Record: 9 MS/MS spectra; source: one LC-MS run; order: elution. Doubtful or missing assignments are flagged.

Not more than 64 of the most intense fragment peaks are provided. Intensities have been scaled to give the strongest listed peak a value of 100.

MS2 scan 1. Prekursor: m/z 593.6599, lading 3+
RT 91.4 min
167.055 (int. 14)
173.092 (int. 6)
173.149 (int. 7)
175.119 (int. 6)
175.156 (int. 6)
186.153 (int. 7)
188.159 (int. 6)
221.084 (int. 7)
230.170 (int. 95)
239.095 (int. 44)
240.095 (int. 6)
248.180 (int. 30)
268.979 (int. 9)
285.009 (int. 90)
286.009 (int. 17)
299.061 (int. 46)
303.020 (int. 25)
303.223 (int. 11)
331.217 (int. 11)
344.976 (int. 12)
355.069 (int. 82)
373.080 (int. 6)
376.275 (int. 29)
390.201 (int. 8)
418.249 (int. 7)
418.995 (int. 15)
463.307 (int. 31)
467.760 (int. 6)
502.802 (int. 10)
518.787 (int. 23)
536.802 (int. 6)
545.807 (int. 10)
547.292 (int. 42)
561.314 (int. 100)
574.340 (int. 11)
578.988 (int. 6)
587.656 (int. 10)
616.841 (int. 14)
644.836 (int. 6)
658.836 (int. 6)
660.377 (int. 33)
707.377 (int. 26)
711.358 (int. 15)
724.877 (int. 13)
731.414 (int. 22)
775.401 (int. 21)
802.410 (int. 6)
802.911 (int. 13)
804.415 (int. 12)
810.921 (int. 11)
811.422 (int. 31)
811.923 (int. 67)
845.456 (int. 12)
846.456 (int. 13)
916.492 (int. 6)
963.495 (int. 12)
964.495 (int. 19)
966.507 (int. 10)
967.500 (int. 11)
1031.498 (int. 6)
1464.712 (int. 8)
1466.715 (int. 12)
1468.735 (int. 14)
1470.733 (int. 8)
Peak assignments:
- y1 +K[TMT6plex], 376.275
- y2 +S, 463.307
- y4 +DE, 707.377
- y6^2 +AR, 467.760
- y9^2 +LAN, 616.841
- y11^2 +SE, 724.877
- b1 +[TMT6plex]-T, 331.217
- b2 +S, 418.249
- b3 +E, 547.292
- b4 +L, 660.377
- b5 +A, 731.414
- b6 +N, 845.456
- b7 +A, 916.492
- b8^2 +R, 536.802
- b10^2 +DE, 658.836
- y3-H2O, 574.340
- y5-NH3, 846.456
- a1, 303.223
- parent-H2O^3, 587.656
- whole tag, 230.170
Best hit: [TMT6plex]-TSELANARDESK[TMT6plex]
How sure: 99%
Calculated monoisotopic mass: 1777.9576 Da
Matched intensity: 31%
Bonds covered: 10 of 11
Cleavage: one end was not made by the enzyme
Residues the ladder does not order: D9-E10

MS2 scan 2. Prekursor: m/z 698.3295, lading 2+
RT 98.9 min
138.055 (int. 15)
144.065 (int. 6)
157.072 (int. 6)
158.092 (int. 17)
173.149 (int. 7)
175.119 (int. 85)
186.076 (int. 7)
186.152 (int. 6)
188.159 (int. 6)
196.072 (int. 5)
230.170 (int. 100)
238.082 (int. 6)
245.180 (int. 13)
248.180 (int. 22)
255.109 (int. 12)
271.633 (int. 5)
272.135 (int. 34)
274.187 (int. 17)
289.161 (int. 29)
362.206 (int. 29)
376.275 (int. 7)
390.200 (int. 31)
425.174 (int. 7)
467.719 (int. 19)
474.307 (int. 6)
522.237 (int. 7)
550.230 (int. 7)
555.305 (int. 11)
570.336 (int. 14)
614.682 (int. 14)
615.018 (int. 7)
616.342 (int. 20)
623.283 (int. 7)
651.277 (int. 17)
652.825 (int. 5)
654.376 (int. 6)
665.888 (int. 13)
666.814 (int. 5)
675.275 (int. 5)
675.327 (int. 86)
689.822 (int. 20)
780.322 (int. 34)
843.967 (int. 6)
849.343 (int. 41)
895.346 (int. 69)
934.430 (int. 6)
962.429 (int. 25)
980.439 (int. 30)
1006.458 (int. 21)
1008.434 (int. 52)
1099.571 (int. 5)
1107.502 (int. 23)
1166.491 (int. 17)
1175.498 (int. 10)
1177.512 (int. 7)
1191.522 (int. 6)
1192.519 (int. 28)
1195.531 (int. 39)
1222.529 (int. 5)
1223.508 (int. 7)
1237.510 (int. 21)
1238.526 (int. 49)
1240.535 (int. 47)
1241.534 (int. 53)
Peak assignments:
- y1 +R, 175.119
- y2 +N, 289.161
- y5 +S[Formyl]LV, 616.342
- y8 +C[Carbamidomethyl]TE, 1006.458
- b1 +[TMT6plex]-C[Carbamidomethyl], 390.200
- b2 +C[Carbamidomethyl], 550.230
- b3 +T, 651.277
- b4 +E, 780.322
- b5 +S[Formyl], 895.346
- b6 +L, 1008.434
- b7 +V, 1107.502
- y1-NH3, 158.092
- y2-NH3, 272.135
- a1, 362.206
- a2, 522.237
- a3, 623.283
- a6, 980.439
- parent-NH3^2, 689.822
- whole tag, 230.170
Best hit: [TMT6plex]-C[Carbamidomethyl]C[Carbamidomethyl]TES[Formyl]LVNR
How sure: 85%
Calculated monoisotopic mass: 1394.6485 Da
Matched intensity: 47%
Bonds covered: 8 of 8
Residues the ladder does not order: none

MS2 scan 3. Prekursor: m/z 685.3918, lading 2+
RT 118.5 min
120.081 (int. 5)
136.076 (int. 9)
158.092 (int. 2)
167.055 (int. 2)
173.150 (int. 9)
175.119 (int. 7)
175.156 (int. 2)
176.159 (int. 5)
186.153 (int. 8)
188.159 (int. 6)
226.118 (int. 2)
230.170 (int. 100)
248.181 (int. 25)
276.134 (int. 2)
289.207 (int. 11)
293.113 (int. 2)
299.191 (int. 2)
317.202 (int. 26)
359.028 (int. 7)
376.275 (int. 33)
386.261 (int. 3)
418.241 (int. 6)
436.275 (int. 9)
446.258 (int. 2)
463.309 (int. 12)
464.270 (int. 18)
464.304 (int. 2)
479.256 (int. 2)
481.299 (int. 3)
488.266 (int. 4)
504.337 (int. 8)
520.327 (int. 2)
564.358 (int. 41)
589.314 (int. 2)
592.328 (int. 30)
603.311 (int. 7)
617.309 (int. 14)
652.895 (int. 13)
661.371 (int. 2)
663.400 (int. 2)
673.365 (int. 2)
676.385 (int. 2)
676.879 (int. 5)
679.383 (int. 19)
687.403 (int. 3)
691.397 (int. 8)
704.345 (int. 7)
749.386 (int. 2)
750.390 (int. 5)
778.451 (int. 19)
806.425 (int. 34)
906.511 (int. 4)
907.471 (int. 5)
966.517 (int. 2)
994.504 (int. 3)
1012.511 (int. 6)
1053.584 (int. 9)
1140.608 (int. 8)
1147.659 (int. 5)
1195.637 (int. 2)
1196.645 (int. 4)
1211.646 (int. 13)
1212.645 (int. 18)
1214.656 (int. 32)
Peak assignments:
- y1 +K[TMT6plex], 376.275
- y2 +S, 463.309
- y3 +T, 564.358
- y4 +D, 679.383
- y5 +V, 778.451
- y6 +Q, 906.511
- y7 +F, 1053.584
- b1 +[TMT6plex]-S, 317.202
- b2 +F, 464.270
- b3 +Q, 592.328
- b4 +V, 691.397
- b5 +D, 806.425
- b6 +T, 907.471
- b7 +S, 994.504
- y4-H2O, 661.371
- b2-H2O, 446.258
- a1, 289.207
- a2, 436.275
- a4, 663.400
- parent-H2O^2, 676.385
- parent-NH3^2, 676.879
- internal FQ, 276.134
- imm. F, 120.081
- whole tag, 230.170
Best hit: [TMT6plex]-SFQVDTSK[TMT6plex]
How sure: 99%
Calculated monoisotopic mass: 1368.7655 Da
Matched intensity: 60%
Bonds covered: 7 of 7
Cleavage: one end was not made by the enzyme
Residues the ladder does not order: none

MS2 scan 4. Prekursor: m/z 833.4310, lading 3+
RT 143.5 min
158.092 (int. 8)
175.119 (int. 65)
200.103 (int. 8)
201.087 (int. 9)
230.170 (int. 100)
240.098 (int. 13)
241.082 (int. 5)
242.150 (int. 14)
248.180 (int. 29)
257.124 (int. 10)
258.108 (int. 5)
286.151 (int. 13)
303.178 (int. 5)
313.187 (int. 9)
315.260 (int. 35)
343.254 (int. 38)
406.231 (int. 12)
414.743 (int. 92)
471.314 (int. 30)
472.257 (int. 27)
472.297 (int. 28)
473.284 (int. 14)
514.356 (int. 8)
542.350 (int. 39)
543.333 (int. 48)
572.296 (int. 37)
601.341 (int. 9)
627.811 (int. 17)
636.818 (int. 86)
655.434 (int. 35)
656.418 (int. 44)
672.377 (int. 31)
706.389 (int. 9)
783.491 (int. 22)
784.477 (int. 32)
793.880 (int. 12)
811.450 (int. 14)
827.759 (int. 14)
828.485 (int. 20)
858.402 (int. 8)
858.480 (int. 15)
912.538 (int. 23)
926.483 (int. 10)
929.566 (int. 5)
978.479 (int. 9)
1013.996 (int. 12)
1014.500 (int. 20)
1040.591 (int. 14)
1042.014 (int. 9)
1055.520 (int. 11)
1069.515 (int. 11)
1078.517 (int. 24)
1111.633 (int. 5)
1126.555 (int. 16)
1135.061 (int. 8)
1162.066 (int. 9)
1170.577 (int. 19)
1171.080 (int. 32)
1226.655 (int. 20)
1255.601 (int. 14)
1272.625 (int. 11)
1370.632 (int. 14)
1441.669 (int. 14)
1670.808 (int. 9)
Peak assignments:
- y1 +R, 175.119
- y2 +Q, 303.178
- y4 +GL, 473.284
- y5 +Q, 601.341
- y6 +A, 672.377
- y7 +R, 828.485
- y7^2, 414.743
- y8^2 +D, 472.257
- y10^2 +AE, 572.296
- y11 +E, 1272.625
- y11^2, 636.818
- y14^2 +QAD, 793.880
- y17^2 +LQQ, 978.479
- y18^2 +A, 1013.996
- y19^2 +Q[Deamidated], 1078.517
- b1 +[TMT6plex]-I, 343.254
- b2 +Q[Deamidated], 472.297
- b3 +A, 543.333
- b4 +L, 656.418
- b5 +Q, 784.477
- b6 +Q, 912.538
- b7 +Q, 1040.591
- b8 +A, 1111.633
- b9 +D, 1226.655
- b13, 1670.808
- b17^2, 1042.014
- y1-NH3, 158.092
- y2-NH3, 286.151
- y7-NH3, 811.450
- y7-NH3^2, 406.231
- y8-NH3, 926.483
- y9-NH3, 1055.520
- y10-NH3, 1126.555
- y11-NH3, 1255.601
- y11-H2O^2, 627.811
- y12-NH3, 1370.632
- y13-NH3, 1441.669
- y19-H2O^2, 1069.515
- a1, 315.260
- parent-NH3^3, 827.759
- internal QA, 200.103
- internal Q[Deamidated]A, 201.087
- internal LQ, 242.150
- internal QQ, 257.124
- internal ALQ, 313.187
- whole tag, 230.170
- y18^2 isotope, 1014.500
Best hit: [TMT6plex]-IQ[Deamidated]ALQQQADEAEDRAQGLQR
How sure: 50%
Could also be: [TMT6plex]-IQALQQ[Deamidated]QADEAEDRAQGLQR [45%]

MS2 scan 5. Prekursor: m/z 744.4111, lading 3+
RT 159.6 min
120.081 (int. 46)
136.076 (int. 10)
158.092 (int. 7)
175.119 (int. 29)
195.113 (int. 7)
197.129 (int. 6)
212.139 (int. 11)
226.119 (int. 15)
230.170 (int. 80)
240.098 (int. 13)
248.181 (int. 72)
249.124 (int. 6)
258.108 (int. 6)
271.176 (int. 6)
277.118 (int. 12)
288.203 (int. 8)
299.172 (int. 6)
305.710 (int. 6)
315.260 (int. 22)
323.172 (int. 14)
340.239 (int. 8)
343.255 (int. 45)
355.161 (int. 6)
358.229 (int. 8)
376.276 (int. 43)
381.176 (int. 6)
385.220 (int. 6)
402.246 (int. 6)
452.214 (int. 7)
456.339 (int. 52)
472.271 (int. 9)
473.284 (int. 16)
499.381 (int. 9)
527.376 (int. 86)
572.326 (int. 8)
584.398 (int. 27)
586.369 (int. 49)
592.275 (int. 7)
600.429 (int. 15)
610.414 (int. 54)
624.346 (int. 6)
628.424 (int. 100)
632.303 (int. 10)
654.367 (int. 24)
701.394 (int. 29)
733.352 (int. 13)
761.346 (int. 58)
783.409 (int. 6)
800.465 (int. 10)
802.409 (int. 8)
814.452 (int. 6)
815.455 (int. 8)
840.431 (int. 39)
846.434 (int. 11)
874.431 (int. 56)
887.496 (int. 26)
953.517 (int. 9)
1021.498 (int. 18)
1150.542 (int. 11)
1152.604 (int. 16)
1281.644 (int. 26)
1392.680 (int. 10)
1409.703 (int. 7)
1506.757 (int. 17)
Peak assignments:
- y1 +R, 175.119
- y2 +I, 288.203
- y3 +N, 402.246
- y4 +A, 473.284
- y5 +I, 586.369
- y6 +D, 701.394
- y7 +V, 800.465
- y8 +S, 887.496
- y11 +D[Dehydrated]AP, 1152.604
- y12 +E, 1281.644
- y13 +Q, 1409.703
- y14 +P, 1506.757
- y15^2 +P, 802.409
- b1 +[TMT6plex]-I, 343.255
- b2 +L, 456.339
- b3 +A, 527.376
- b4 +T, 628.424
- y1-NH3, 158.092
- y2-NH3, 271.176
- y3-NH3, 385.220
- y13-NH3, 1392.680
- b4-H2O, 610.414
- a1, 315.260
- a3, 499.381
- a4, 600.429
- internal PP, 195.113
- internal PQ, 226.119
- internal QE-H2O, 240.098
- internal QE, 258.108
- internal IAN, 299.172
- internal PPQ, 323.172
- internal PQE, 355.161
- internal PPQE, 452.214
- whole tag, 230.170
Best hit: [TMT6plex]-ILATPPQED[Dehydrated]APSVDIANIR
How sure: 85%
Calculated monoisotopic mass: 2230.2160 Da
Matched intensity: 59%
Bonds covered: 16 of 18
Residues the ladder does not order: D9-P11

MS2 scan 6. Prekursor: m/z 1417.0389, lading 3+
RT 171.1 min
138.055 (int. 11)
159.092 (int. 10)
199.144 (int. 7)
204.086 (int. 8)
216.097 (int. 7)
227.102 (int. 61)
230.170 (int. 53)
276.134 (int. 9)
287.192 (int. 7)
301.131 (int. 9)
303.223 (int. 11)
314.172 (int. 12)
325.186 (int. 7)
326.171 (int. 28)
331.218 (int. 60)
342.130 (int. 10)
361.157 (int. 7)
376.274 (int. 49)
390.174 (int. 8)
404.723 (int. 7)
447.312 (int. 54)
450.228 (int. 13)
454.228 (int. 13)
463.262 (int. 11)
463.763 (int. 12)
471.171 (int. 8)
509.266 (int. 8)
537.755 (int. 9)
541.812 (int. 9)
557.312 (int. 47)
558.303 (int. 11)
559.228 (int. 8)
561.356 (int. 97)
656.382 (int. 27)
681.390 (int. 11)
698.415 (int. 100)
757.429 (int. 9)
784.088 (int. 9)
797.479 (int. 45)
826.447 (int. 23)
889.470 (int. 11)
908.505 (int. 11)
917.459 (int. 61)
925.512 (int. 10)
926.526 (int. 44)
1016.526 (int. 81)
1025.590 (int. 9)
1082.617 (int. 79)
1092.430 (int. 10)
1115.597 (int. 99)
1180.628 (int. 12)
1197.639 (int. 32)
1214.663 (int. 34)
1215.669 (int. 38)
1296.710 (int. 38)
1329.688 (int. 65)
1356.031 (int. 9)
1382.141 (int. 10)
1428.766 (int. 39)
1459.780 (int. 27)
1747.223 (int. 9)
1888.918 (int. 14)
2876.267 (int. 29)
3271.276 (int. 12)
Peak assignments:
- y1 +K[TMT6plex], 376.274
- y2 +A, 447.312
- y3 +N, 561.356
- y4 +H, 698.415
- y5 +V, 797.479
- y6 +E, 926.526
- y6^2, 463.763
- y7 +V, 1025.590
- y8 +G, 1082.617
- y8^2, 541.812
- y9 +D, 1197.639
- y10 +V, 1296.710
- y11 +Y, 1459.780
- b1 +[TMT6plex]-T, 331.218
- b3 +PE, 557.312
- b4 +V, 656.382
- b5 +T, 757.429
- b6 +C[Carbamidomethyl], 917.459
- b7 +V, 1016.526
- b8 +V, 1115.597
- b9 +V, 1214.663
- b10 +D, 1329.688
- b11 +V, 1428.766
- y4-NH3, 681.390
- y6-H2O, 908.505
- y9-NH3, 1180.628
- a1, 303.223
- a6, 889.470
- internal VV, 199.144
- internal SQ, 216.097
- internal PE, 227.102
- internal QF, 276.134
- internal NW, 301.131
- internal VVD, 314.172
- internal PEV, 326.171
- internal EDP, 342.130
- internal QFN, 390.174
- internal PEVQ, 454.228
- internal EDPE, 471.171
- imm. W, 159.092
- whole tag, 230.170
- b9 isotope, 1215.669
Best hit: [TMT6plex]-TPEVTC[Carbamidomethyl]VVVDVSQEDPEVQFNWYVDGVEVHNAK[TMT6plex] via the M+2 peak
How sure: 80%
Could also be: [TMT6plex]-TPEVTC[Carbamidomethyl]VVVDVSQ[Deamidated]EDPEVQFNWYVDGVEVHNAK[TMT6plex] via the M+1 peak [10%]

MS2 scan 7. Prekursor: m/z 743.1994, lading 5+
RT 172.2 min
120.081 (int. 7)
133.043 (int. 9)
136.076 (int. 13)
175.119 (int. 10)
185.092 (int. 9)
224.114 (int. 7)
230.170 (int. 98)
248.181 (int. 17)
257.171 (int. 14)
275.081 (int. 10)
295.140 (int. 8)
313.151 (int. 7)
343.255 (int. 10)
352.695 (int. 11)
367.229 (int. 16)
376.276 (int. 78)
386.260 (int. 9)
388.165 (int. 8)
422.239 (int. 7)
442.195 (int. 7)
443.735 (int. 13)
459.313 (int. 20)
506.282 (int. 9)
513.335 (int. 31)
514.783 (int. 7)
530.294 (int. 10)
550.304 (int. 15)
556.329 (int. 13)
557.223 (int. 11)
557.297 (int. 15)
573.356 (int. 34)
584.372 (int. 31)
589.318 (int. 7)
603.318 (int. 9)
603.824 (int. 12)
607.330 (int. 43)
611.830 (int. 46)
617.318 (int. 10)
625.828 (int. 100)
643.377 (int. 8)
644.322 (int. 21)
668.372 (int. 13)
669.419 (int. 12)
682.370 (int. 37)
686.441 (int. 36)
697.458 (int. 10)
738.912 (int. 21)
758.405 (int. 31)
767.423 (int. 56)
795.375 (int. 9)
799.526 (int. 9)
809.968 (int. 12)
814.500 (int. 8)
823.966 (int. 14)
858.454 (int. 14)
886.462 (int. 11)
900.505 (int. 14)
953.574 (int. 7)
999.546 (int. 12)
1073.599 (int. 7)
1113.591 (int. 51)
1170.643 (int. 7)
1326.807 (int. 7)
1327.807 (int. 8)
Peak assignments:
- y1 +K[TMT6plex], 376.276
- b1 +[TMT6plex]-H, 367.229
- b2 +Y, 530.294
- b3 +L, 643.377
- b4 +D, 758.405
- b5 +Q, 886.462
- b5^2, 443.735
- b6 +L, 999.546
- b7 +N, 1113.591
- b7^2, 557.297
- b8^2 +H, 625.828
- b9^2 +I, 682.370
- b10^2 +L, 738.912
- b11^2 +G, 767.423
- b12^2 +I, 823.966
- b21^3, 858.454
- y2-CH4SO, 459.313
- y2-NH3, 506.282
- y3-CH4SO, 573.356
- y4-CH4SO, 686.441
- y5-CH4SO, 799.526
- y7-CH4SO, 1073.599
- b8-NH3^2, 617.318
- b14-NH3^2, 900.505
- internal SP, 185.092
- internal NC[Carbamidomethyl], 275.081
- internal PSQ-H2O, 295.140
- internal PSQ, 313.151
- internal LNC[Carbamidomethyl], 388.165
- internal PSQE, 442.195
- internal PSQED, 557.223
- imm. C(cam), 133.043
- imm. Y, 136.076
- whole tag, 230.170
Best hit: [TMT6plex]-HYLDQLNHILGILGSPSQEDLNC[Carbamidomethyl]IINM[Oxidation]K[TMT6plex] via the M+2 peak
How sure: 85%
Could also be: [TMT6plex]-HYLDQLNHILGILGSP[Oxidation]SQEDLNC[Carbamidomethyl]IINMK[TMT6plex] via the M+2 peak [5%]
Calculated monoisotopic mass: 3708.9373 Da
Matched intensity: 66%
Bonds covered: 14 of 27
Residues the ladder does not order: L13-L21, N22-M27

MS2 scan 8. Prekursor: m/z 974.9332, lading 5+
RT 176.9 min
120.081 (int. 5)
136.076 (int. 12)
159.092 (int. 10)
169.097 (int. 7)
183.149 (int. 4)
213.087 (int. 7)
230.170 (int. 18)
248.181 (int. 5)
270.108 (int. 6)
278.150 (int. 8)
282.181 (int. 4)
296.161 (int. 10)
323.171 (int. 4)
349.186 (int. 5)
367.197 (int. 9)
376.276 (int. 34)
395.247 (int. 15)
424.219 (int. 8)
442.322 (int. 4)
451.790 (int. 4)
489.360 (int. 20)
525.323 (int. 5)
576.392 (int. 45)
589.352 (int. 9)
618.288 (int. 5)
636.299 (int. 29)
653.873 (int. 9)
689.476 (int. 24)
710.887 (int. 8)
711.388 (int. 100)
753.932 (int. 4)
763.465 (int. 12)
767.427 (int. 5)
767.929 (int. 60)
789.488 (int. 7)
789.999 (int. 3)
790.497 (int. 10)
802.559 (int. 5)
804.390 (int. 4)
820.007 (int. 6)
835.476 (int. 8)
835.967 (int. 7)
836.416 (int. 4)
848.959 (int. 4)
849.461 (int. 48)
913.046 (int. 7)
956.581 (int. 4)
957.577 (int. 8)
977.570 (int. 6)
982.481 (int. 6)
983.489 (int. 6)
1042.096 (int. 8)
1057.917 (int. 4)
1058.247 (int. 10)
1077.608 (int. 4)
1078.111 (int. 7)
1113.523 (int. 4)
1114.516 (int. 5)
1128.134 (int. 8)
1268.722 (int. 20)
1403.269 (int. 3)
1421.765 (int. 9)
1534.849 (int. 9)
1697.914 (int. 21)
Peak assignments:
- y1 +K[TMT6plex], 376.276
- y2 +L, 489.360
- y3 +S, 576.392
- y4 +I, 689.476
- y5 +L, 802.559
- y13^2, 763.465
- y14^2 +L, 820.007
- y15^2 +W, 913.046
- y16^2 +E, 977.570
- y17^2 +E, 1042.096
- y18^2 +A, 1077.608
- y19^2 +T, 1128.134
- y22^2 +PAL, 1268.722
- y25^2 +GPD, 1403.269
- y29^3, 1057.917
- b3 +[TMT6plex]-K[TMT6plex]SD, 789.488
- b3^2, 395.247
- b4^2 +L, 451.790
- b5^2 +F, 525.323
- b6^2 +Q, 589.352
- b7^2 +E, 653.873
- b8 +D, 1421.765
- b8^2, 711.388
- b9 +L, 1534.849
- b9^2, 767.929
- b10 +Y, 1697.914
- b10^2, 849.461
- internal PA, 169.097
- internal PD, 213.087
- internal GPD, 270.108
- internal PPT-H2O, 278.150
- internal PAL, 282.181
- internal PPT, 296.161
- internal PPTA, 367.197
- internal PPTAG, 424.219
- imm. F, 120.081
- imm. Y, 136.076
- imm. W, 159.092
- whole tag, 230.170
- b3 isotope, 790.497
- y29^3 isotope, 1058.247
- y18^2 isotope, 1078.111
Best hit: [TMT6plex]-K[TMT6plex]SDLFQEDLYPPTAGPDPALTAEEWLGGRDAGPLLISLK[TMT6plex] via the M+2 peak
How sure: 99%
Calculated monoisotopic mass: 4867.6256 Da
Matched intensity: 82%
Bonds covered: 22 of 38
Residues the ladder does not order: K1-D3, P11-A14, G15-D17, P18-L20, G27-L34

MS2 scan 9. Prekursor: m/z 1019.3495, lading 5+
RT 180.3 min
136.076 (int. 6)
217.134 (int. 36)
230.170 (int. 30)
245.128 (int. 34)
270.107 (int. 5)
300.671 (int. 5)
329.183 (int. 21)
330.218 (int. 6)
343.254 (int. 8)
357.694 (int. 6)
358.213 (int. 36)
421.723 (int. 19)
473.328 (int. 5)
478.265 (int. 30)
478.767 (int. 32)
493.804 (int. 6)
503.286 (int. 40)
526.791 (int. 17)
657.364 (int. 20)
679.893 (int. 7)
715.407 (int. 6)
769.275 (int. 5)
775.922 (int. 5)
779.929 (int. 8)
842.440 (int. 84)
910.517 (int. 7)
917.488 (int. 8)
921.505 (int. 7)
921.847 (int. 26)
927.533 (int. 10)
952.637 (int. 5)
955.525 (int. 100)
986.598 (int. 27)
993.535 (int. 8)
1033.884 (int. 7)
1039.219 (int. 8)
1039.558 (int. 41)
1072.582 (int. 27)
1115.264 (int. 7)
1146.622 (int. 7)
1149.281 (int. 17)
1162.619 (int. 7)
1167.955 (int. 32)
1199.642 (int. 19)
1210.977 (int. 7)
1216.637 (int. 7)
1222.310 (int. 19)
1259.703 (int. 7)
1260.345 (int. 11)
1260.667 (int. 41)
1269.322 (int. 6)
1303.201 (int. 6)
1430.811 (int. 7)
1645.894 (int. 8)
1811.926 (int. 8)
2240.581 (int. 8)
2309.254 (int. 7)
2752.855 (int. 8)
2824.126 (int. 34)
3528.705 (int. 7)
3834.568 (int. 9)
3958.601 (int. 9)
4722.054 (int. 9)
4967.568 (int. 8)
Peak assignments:
- y2 +PK[TMT6plex], 473.328
- y6, 986.598
- y6^2, 493.804
- y7 +C[Carbamidomethyl], 1146.622
- y8 +L, 1259.703
- y9^2 +V, 679.893
- y10^2 +A, 715.407
- y11^2 +E, 779.929
- y19^3, 921.505
- y21^3 +TD, 993.535
- y22^3 +H, 1039.219
- y24^3 +EV, 1115.264
- y26^3 +GT, 1167.955
- y27^3 +Y, 1222.310
- b1 +[TMT6plex]-L, 343.254
- b2 +C[Carbamidomethyl], 503.286
- b4 +PG, 657.364
- b6 +GQ, 842.440
- b7 +L, 955.525
- b9 +PF, 1199.642
- b13, 1645.894
- a7, 927.533
- internal PF-CO, 217.134
- internal PF, 245.128
- internal LPF, 358.213
- imm. Y, 136.076
- whole tag, 230.170
- y19^3 isotope, 921.847
- y22^3 isotope, 1039.558
Best hit: [TMT6plex]-LC[Carbamidomethyl]PGGQLPFLLYGTEVHTDTNK[TMT6plex]IEEFLEAVLC[Carbamidomethyl]PPRYPK[TMT6plex] via the M+3 peak
How sure: 90%
Could also be: [TMT6plex]-LC[Carbamidomethyl]PGGQLPFLLYGTEVHTDTN[Deamidated]K[TMT6plex]IEEFLEAVLC[Carbamidomethyl]PPRYPK[TMT6plex] via the M+2 peak [10%]
Calculated monoisotopic mass: 5088.7065 Da
Matched intensity: 61%
Bonds covered: 20 of 37
Residues the ladder does not order: P3-G4, G5-Q6, P8-F9, E15-V16, T18-D19, T20-L27, P33-Y36, P37-K38

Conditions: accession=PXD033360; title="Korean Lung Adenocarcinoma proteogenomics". The biological source of the sample is Homo sapiens. The sample: material: lung tissue; clinical group: never-smoker lung adenocarcinoma without EGFR or ALK alteration; extract: tryptic peptides, high-pH reversed-phase fraction, global proteome; fraction: 1. The enzyme used for digestion was trypsin. Fragmentation: HCD; instrument: Q Exactive.